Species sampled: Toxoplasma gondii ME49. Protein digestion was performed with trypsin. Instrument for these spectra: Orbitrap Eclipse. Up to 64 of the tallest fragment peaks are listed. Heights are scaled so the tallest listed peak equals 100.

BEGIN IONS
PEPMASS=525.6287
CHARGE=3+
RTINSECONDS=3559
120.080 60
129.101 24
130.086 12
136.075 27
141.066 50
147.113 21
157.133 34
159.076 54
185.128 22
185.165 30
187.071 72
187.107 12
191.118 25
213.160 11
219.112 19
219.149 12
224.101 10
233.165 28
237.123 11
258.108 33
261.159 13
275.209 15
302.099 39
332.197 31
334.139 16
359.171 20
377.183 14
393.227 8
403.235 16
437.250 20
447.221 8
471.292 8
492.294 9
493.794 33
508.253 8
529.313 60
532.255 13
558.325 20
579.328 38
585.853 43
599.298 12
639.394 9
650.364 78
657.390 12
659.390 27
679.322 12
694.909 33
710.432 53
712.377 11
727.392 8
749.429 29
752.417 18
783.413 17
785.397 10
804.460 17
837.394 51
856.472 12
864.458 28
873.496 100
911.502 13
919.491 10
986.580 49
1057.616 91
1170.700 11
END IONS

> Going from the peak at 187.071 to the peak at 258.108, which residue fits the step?
The residue mass of alanine (A) is 71.037, which matches the gap of 71.037.

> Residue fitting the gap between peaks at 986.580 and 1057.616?
Gap 71.036: alanine (A), residue mass 71.037.

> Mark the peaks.
imm(F) (120.080) | y1-H2O (129.101) | y1-NH3 (130.086) | imm(Y) (136.075) | y1 (147.113) | int(IA-CO) (157.133) | a2 (159.076) | int(IA) (185.128) | b2 (187.071) | int(AF-CO) (191.118) | int(AF) (219.112) | int(FI-CO) (233.165) | b3 (258.108) | int(FI) (261.159) | y2 (275.209) | int(AFI) (332.197) | int(DAF) (334.139) | int(AFIA) (403.235) | y7++ (437.250) | int(DAFI) (447.221) | y8++ (493.794) | y9++ (529.313) | y10++ (585.853) | y5 (639.394) | y11++ (659.390) | y12++ (694.909) | y6 (710.432) | y13++ (752.417) | y7-NH3 (856.472) | y7 (873.496) | y8 (986.580) | y9 (1057.616) | y10 (1170.700)

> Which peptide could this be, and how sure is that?
ADAFIALYANHLKK
Certainty: 99%
Next best: -
Probably mixed in: MDFVSPNLK, charge 2, m/z 525.77; its peaks: y4 (471.292) | y5 (558.325) | y6 (657.390) | y7 (804.460) | y8 (919.491)